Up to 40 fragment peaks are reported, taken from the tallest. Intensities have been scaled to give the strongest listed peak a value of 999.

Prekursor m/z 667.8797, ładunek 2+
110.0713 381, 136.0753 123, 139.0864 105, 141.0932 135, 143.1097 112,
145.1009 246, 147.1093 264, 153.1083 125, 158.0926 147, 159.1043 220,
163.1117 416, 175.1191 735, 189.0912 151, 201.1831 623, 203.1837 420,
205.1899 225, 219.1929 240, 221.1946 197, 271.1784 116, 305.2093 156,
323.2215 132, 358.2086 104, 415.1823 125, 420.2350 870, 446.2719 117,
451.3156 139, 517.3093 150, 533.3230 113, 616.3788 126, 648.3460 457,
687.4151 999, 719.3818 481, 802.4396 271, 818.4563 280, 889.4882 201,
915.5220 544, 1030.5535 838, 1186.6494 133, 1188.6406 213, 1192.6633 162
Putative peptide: (+304.21)-DIN(+0.98)AVAASLR
Assignment confidence: 99%
Modified residues: an iTRAQ 8-plex tag on the N-terminus and deamidation on N3 | Elemental formula: C50[13C]7H99N16[15N]O19 | Calculated monoisotopic mass: 1333.7508 Da | Mass error: -4.5 ppm | Share of listed intensity explained: 49% | Measured neutral mass: 1333.745 Da
Peak identities:
110.0713 381 unknown, 136.0753 123 unknown, 139.0864 105 unknown, 141.0932 135 unknown, 143.1097 112 unknown,
145.1009 246 unknown, 147.1093 264 unknown, 153.1083 125 unknown, 158.0926 147 y1-17, 159.1043 220 unknown,
163.1117 416 unknown, 175.1191 735 y1, 189.0912 151 unknown, 201.1831 623 unknown, 203.1837 420 unknown,
205.1899 225 unknown, 219.1929 240 unknown, 221.1946 197 unknown, 271.1784 116 y2-17, 305.2093 156 unknown,
323.2215 132 unknown, 358.2086 104 y3-17, 415.1823 125 unknown, 420.2350 870 b1, 446.2719 117 y4,
451.3156 139 unknown, 517.3093 150 y5, 533.3230 113 b2, 616.3788 126 y6, 648.3460 457 b3,
687.4151 999 y7, 719.3818 481 b4, 802.4396 271 y8, 818.4563 280 b5, 889.4882 201 b6,
915.5220 544 y9, 1030.5535 838 unknown, 1186.6494 133 unknown, 1188.6406 213 unknown, 1192.6633 162 unknown

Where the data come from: The specimen is from Capra hircus. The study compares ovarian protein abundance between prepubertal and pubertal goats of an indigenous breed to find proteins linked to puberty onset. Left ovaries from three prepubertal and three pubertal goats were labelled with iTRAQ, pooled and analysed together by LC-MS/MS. Sample conditions: strain: Anhui white goat; material: ovary; itraq mix: prepubertal and pubertal ovaries. Enzymatic digestion was performed using trypsin. The measurements were made on Q Exactive HF.